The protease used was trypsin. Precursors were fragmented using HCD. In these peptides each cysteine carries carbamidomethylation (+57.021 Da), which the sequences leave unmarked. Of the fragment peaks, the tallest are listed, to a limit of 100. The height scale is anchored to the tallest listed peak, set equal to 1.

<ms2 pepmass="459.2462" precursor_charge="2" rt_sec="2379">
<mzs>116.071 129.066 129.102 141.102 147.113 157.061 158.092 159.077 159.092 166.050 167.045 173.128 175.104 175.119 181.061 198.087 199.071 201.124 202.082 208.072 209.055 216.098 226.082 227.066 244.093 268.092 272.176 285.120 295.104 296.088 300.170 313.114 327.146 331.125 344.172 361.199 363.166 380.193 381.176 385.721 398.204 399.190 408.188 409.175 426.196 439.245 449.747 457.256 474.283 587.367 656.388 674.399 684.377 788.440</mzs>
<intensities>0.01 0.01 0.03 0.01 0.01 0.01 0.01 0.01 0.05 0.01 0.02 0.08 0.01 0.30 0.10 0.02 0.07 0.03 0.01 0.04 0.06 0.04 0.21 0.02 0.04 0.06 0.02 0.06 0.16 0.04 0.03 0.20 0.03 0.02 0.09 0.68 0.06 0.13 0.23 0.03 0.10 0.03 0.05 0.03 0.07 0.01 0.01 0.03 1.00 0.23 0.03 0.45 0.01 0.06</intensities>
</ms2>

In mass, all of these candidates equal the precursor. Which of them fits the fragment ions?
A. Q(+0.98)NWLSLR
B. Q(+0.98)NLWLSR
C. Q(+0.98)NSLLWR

Best fit: C

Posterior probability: 95%
Marked peaks:
m/z 158.092: y1-NH3
m/z 159.092: immonium W
m/z 173.128: int(SL-CO)
m/z 175.119: y1
m/z 201.124: int(SL)
m/z 202.082: int(NS)
m/z 216.098: a2
m/z 226.082: b2-H2O
m/z 227.066: b2-NH3
m/z 244.093: b2
m/z 272.176: int(LW-CO)
m/z 300.170: int(LW)
m/z 313.114: b3-H2O
m/z 331.125: b3
m/z 344.172: y2-NH3
m/z 361.199: y2
m/z 385.721: y6-H2O++
m/z 426.196: b4-H2O
m/z 457.256: y3-NH3
m/z 474.283: y3
m/z 587.367: y4
m/z 656.388: y5-H2O
m/z 674.399: y5
m/z 788.440: y6